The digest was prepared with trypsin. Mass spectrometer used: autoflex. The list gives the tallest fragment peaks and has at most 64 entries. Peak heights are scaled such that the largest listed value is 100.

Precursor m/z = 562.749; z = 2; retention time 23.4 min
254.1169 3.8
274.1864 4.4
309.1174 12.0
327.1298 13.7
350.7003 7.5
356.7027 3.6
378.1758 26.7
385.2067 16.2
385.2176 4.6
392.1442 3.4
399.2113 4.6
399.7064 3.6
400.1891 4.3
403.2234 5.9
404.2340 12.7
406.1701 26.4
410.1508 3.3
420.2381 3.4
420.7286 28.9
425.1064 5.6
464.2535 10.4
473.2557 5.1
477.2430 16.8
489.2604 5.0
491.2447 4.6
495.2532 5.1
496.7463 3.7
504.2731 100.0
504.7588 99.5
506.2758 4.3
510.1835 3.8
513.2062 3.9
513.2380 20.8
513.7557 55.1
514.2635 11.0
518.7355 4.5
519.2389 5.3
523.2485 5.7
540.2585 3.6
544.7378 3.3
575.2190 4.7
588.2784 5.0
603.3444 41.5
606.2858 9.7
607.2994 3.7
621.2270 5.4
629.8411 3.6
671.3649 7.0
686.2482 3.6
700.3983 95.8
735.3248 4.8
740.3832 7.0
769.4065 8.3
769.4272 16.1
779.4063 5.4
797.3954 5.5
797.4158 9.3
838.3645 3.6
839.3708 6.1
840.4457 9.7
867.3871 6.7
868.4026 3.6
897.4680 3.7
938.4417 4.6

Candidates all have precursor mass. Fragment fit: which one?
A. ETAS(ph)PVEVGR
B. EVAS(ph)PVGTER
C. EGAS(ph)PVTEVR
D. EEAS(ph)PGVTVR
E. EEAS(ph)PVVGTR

C - EGAS(ph)PVTEVR. Per candidate, the matched b and y ions number 0 for A, 0 for B, 10 for C, 1 for D and 0 for E.

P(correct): 99%
Fragment ions:
mz,ion
274.19,y2
327.13,b4-H3PO4
350.70,y6 2+
385.22,y3-H2O
403.22,y3
420.73,y8-H3PO4 2+
425.11,b4
504.27,y4
513.76,p-H3PO4 2+
523.25,b6-H3PO4
603.34,y5
621.23,b6
700.40,y6
769.43,y7-H3PO4
840.45,y8-H3PO4
867.39,y7
897.47,y9-H3PO4
938.44,y8